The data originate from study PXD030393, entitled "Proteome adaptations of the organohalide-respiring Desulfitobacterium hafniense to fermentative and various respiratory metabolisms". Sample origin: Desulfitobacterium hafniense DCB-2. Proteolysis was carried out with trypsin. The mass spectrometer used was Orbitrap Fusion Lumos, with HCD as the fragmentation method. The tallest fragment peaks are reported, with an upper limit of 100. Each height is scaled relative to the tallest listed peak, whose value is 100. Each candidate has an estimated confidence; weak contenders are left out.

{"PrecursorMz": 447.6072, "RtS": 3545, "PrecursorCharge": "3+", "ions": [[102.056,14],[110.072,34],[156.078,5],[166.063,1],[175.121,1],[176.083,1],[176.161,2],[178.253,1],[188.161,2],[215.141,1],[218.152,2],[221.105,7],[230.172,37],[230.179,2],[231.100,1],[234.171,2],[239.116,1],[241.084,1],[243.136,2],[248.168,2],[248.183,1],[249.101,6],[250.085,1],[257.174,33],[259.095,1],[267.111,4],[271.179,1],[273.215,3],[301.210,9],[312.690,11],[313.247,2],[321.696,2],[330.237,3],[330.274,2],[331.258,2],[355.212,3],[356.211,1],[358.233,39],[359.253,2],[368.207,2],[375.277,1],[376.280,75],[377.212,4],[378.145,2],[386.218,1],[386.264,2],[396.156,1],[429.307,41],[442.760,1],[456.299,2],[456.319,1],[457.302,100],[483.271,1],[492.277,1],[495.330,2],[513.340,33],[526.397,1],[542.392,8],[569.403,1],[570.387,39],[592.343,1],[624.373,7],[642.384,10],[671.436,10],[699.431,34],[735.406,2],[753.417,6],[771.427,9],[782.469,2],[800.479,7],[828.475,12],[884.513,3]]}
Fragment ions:
  376.280 y1 +K(+229.16)
  513.340 y2 +H
  257.174 y2^2
  642.384 y3 +E
  321.696 y3^2
  771.427 y4 +E
  386.218 y4^2
  884.513 y5 +I
  442.760 y5^2
  301.210 b1 +(+229.16)-A
  358.233 b2 +G
  457.302 b3 +V
  570.387 b4 +I
  699.431 b5 +E
  828.475 b6 +E
  483.271 b7^2 +H
  359.253 y1-17
  495.330 y2-18
  624.373 y3-18
  312.690 y3-18^2
  753.417 y4-18
  377.212 y4-18^2
  273.215 a1
  330.237 a2
  429.307 a3
  542.392 a4
  671.436 a5
  800.479 a6
  215.141 int IE-28
  231.100 int EE-28
  239.116 int EH-28
  241.084 int EE-18
  243.136 int IE
  249.101 int EH-18
  259.095 int EE
  267.111 int EH
  378.145 int EEH-18
  396.156 int EEH
  102.056 immonium E
  110.072 immonium H
  230.172 intact tag
Possible peptides:
1. (+229.16)-AGVIEEHK(+229.16) (confidence 99%)
Modified residues: a TMT 6/10/11-plex tag on the N-terminus and a TMT 6/10/11-plex tag on K8
Theoretical neutral mass: 1339.7865 Da
Precursor error: +9.8 ppm
Share of listed intensity explained: 91%
Bonds covered: 7 of 7
Protein: Aminomethyltransferase (gcvT, B8FT33)
Location: 33-40
Taxon: Desulfitobacterium hafniense
Cleavage: one end was not made by the enzyme
Order not fixed by the main ion series: none